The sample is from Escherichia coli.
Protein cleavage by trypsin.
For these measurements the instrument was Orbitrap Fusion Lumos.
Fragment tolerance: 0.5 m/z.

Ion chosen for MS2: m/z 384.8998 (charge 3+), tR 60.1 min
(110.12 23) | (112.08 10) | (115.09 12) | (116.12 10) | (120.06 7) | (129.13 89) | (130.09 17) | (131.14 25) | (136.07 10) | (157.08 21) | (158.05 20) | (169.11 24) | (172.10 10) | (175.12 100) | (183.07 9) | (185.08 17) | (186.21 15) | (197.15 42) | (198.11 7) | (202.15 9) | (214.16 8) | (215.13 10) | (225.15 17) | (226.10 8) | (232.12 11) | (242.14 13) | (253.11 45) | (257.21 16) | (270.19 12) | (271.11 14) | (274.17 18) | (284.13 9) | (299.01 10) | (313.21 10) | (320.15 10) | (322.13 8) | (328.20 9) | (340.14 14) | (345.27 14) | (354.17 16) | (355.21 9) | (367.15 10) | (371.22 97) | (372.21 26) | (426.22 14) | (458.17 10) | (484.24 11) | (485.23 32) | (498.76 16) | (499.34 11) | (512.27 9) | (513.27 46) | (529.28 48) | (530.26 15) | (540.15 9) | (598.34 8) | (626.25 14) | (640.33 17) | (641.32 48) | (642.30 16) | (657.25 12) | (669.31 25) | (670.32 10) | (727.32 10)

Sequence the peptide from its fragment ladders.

The precursor, m/z 384.8998 with charge state 3+, has neutral mass 1151.678 Da.

y ions: C-terminus first, starting mass water plus a proton (19.018):
y1 175.12: +156.10 = R
y2 274.17: +99.05 = V
y3 371.22: +97.05 = P
y4 484.24: +113.02 = L/I
y6 727.32: +243.08 = a gap that could be D + K/Q, or E + N, or G + W, or R + S
Difference between MH+ and the last y ion: 425.36 = a gap (residues unknown)

b series, N-terminal residue first, counted from a proton (1.007):
b ion 157.08: +156.07 = a gap that could be R, or G + V
b ion 270.19: +113.11 = L/I
b ion 426.22: +156.03 = R
b ion 669.31: +243.09 = a gap that could be D + K/Q, or E + N, or G + W, or R + S

What the steps support is <156.07>LR<243.09>LPVR; they leave the rest open. Each L may be isoleucine.

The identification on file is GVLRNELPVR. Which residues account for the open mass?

GV accounts for the 156.07 gap (calc. 156.090).
NE accounts for the 243.09 gap (calc. 243.086).
The whole peptide comes to 1151.677 Da, against 1151.678 measured.

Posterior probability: 99%
Annotated peaks:
m/z 175.12: y1
m/z 274.17: y2
m/z 371.22: y3
m/z 484.24: y4
m/z 727.32: y6
m/z 498.76: y8^2
m/z 157.08: b2
m/z 270.19: b3
m/z 426.22: b4
m/z 669.31: b6
m/z 354.17: y3-NH3
m/z 129.13: a2
m/z 242.14: a3
m/z 372.21: y3 13C
m/z 670.32: b6 13C